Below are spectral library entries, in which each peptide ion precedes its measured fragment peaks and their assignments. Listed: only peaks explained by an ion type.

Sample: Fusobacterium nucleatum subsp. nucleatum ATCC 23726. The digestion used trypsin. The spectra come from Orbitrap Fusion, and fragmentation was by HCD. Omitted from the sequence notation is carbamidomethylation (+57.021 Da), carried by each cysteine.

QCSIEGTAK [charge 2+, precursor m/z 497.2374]
101.071 (18) a1
129.102 (60) y1-H2O
130.086 (40) y1-NH3
133.043 (8) imm(C(cam))
147.113 (62) y1
200.140 (13) y2-H2O
201.124 (14) y2-NH3
218.150 (59) y2
270.109 (18) internal-EGT-H2O
271.086 (22) b2-H2O
272.070 (42) b2-NH3
288.120 (12) internal-EGT
289.097 (9) b2
319.198 (20) y3
358.119 (20) b3-H2O
358.209 (27) y4-H2O
359.103 (27) b3-NH3
359.157 (6) internal-EGTA
376.220 (78) y4
471.203 (19) b4-H2O
487.252 (45) y5-H2O
488.233 (41) parent-H2O(2+)
505.262 (100) y5
600.246 (25) b5-H2O
618.346 (32) y6
657.267 (21) b6-H2O
687.368 (14) y7-H2O
705.379 (78) y7
758.315 (13) b7-H2O
829.351 (7) b8-H2O
865.409 (11) y8
Reliability: 99%

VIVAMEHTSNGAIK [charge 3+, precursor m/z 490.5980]
129.102 (38) y1-H2O
130.086 (35) y1-NH3
143.118 (11) internal-VA-CO
147.113 (50) y1
171.113 (16) internal-VA
175.090 (9) internal-AM-CO
185.165 (100) a2
203.085 (5) internal-AM
213.160 (30) b2
221.104 (6) internal-HT-H2O
239.114 (6) internal-HT
249.099 (4) internal-EH-H2O
260.197 (12) y2
261.091 (5) internal-ME
267.109 (8) internal-EH
331.235 (6) y3
332.126 (7) internal-AME
388.256 (5) y4
405.217 (10) y8-H2O(2+)
414.223 (13) y8(2+)
469.186 (4) internal-AMEH
469.739 (7) y9-H2O(2+)
544.265 (6) y10(2+)
579.783 (11) y11(2+)
589.331 (17) y6
690.379 (29) y7
809.425 (5) y8-H2O
827.438 (21) y8
938.469 (4) y9-H2O
956.480 (11) y9
1087.520 (6) y10
1158.557 (4) y11
Reliability: 99%

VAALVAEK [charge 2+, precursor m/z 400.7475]
129.103 (63) y1-H2O
130.087 (33) y1-NH3
143.118 (100) a2
147.113 (62) y1
171.113 (87) b2
242.151 (18) b3
256.166 (53) internal-AAL
258.146 (47) y2-H2O
276.156 (35) y2
284.198 (45) internal-ALV
300.156 (8) internal-VAE
327.240 (13) a4
347.194 (81) y3
351.215 (7) y7(2+)
355.235 (25) b4
446.262 (39) y4
559.347 (13) y5
630.384 (18) y6
701.421 (11) y7
Reliability: 99%

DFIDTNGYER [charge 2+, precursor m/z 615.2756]
120.081 (15) imm(F)
136.076 (6) imm(Y)
175.119 (16) y1
201.124 (5) internal-ID-CO
229.119 (4) internal-ID
235.108 (100) a2
263.103 (29) b2
287.136 (4) y2-NH3
304.163 (4) y2
388.148 (4) internal-DTNG
524.248 (12) y4
621.265 (4) y5-NH3
638.291 (12) y5
722.315 (4) y6-NH3
739.339 (47) y6
836.356 (10) y7-H2O
837.345 (8) y7-NH3
854.366 (69) y7
967.451 (27) y8
Reliability: 99%